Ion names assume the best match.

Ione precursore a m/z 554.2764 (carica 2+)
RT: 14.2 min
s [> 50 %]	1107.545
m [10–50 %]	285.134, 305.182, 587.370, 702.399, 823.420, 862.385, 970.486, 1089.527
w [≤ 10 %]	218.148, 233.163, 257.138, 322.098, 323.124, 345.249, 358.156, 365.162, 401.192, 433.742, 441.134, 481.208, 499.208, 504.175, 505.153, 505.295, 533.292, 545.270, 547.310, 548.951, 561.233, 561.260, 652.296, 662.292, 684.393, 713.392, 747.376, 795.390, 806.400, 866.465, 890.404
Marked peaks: y2 (218.148), a2 (257.138), b2 (285.134), precursor-H2O(2+) (545.270), y5 (547.310), b5 (662.292), y7-NH3 (806.400), y7 (823.420), b7 (890.404), y8 (970.486), precursor (1107.545)
Assignment: HFFETLDAK
Estimated probability: 0.99
PTMs: none | Cleavages seen: 5 of 8 | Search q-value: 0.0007 | Taxon: Saccharomyces cerevisiae

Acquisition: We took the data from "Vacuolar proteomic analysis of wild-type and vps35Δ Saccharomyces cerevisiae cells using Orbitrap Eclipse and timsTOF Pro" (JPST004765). Source species: Saccharomyces cerevisiae. Label-free proteomics of vacuoles isolated from wild-type and vps35Δ (retromer-deficient) Saccharomyces cerevisiae BY4741 cells harvested at stationary phase. The aim is to identify retromer cargoes that accumulate on vacuoles when retromer fails and that promote vacuolar membrane curvature linked to lipid droplet degradation. Sample conditions: strain: BY4741; material: isolated vacuoles; genotype: vps35 deletion; time: stationary phase. The protease used was trypsin.